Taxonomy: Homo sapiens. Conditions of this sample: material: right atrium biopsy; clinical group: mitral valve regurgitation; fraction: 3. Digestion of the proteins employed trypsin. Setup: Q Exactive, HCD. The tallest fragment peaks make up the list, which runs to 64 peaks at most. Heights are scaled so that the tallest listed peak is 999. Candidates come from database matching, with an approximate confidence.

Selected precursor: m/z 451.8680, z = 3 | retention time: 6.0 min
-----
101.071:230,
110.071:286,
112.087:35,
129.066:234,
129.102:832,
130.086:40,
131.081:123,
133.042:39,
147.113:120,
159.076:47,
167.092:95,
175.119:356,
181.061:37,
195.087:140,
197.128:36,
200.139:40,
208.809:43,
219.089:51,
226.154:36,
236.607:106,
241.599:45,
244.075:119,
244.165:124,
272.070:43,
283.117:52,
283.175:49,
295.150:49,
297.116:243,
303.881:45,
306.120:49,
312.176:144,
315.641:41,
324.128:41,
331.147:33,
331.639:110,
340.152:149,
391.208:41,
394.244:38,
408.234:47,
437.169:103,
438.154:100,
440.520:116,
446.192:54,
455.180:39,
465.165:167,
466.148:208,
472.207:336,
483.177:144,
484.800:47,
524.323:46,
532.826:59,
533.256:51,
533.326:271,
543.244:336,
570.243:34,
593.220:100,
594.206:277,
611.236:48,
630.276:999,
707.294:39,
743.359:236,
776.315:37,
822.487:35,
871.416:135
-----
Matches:
- QC[Carbamidomethyl]GHQISAC[Carbamidomethyl]HR (prob. 0.99)
Modified residues: carbamidomethylation on C2 and carbamidomethylation on C9; Theoretical neutral mass: 1352.5826 Da; Intensity explained: 62%; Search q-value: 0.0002; Source protein: Plasma kallikrein (KLKB1, P03952); Protein's organism: Homo sapiens; Measured neutral mass: 1352.582 Da; Order not fixed by the main ion series: Q1-C2, G3-H4
Peak assignments:
| m/z | ion |
|---|---|
| 175.119 | y1 |
| 312.176 | y2 |
| 472.207 | y3 |
| 236.607 | y3²⁺ |
| 543.244 | y4 |
| 630.276 | y5 |
| 315.641 | y5²⁺ |
| 743.359 | y6 |
| 871.416 | y7 |
| 533.256 | y9²⁺ |
| 483.177 | b4 |
| 611.236 | b5 |
| 306.120 | b5²⁺ |
| 295.150 | y2-NH3 |
| 455.180 | y3-NH3 |
| 272.070 | b2-NH3 |
| 465.165 | b4-H2O |
| 466.148 | b4-NH3 |
| 593.220 | b5-H2O |
| 594.206 | b5-NH3 |
| 297.116 | b5-H2O²⁺ |
| 707.294 | b6-NH3 |
| 101.071 | a1 |
| 446.192 | prec-NH3³⁺ |
| 131.081 | internal SA-CO |
| 159.076 | internal SA |
| 167.092 | internal GH-CO |
| 195.087 | internal GH |
| 110.071 | immonium H |
| 112.087 | immonium R-NH3 |
| 133.042 | immonium C(cam) |